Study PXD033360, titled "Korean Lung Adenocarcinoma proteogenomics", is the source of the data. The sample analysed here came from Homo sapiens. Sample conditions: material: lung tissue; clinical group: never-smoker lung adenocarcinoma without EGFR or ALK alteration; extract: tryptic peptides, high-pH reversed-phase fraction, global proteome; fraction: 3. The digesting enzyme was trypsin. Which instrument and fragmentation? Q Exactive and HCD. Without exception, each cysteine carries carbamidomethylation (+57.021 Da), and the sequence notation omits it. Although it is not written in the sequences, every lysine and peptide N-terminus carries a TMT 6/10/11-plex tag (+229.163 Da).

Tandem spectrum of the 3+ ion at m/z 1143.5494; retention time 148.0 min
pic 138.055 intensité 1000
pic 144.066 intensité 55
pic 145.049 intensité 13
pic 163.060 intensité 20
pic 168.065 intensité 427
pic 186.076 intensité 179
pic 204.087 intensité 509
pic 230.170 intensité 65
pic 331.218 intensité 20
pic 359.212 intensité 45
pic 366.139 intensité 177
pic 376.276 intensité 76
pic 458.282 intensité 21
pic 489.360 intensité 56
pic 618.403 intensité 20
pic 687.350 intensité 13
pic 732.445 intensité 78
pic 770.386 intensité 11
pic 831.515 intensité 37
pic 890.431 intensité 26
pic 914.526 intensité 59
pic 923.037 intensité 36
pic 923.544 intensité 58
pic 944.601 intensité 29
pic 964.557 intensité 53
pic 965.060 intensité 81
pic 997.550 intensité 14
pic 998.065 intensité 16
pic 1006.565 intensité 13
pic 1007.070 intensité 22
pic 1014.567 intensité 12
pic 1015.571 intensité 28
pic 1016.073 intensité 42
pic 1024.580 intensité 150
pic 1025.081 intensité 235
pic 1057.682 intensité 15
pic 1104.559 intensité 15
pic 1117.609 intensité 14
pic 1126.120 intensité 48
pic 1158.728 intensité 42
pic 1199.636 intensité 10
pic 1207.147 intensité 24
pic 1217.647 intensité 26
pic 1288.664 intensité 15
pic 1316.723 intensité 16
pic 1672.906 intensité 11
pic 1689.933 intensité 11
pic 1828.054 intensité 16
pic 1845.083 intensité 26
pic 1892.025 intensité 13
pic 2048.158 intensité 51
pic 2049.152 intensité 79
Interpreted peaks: 376.28 is y1; 489.36 is y2; 618.40 is y3; 732.45 is y4; 831.52 is y5; 944.60 is y6; 1057.68 is y7; 1158.73 is y8; 359.21 is b1; 458.28 is b2; 687.35 is b4; 1014.57 is b7; 770.39 is b5-H2O; 997.55 is b7-NH3; 331.22 is a1; 138.06 is HexNAc fragment; 144.07 is HexNAc fragment; 168.07 is HexNAc-2H2O; 186.08 is HexNAc-H2O; 204.09 is HexNAc; 366.14 is HexHexNAc; 923.04 is Y0^2; 1024.58 is Y1^2; 1126.12 is Y2^2; 1207.15 is Y3^2; 1845.08 is Y0; 2048.16 is Y1; 230.17 is tag ion; 923.54 is Y0^2 isotope; 1015.57 is b7 isotope; 1025.08 is Y1^2 isotope; 2049.15 is Y1 isotope
Hits: {"EVN[Glycan:HexNAc3Hex6]DTLLVNELK isolated at M+2": 0.90}
PTMs: an N-glycan of composition HexNAc3Hex6 on N3; Formula: C136[13C]8H242N20[15N]2O71; Theoretical neutral mass: 3425.6211 Da; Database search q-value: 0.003; Source protein: Periostin (POSTN, Q15063); Measured neutral mass: 3427.626 Da (M+2 peak)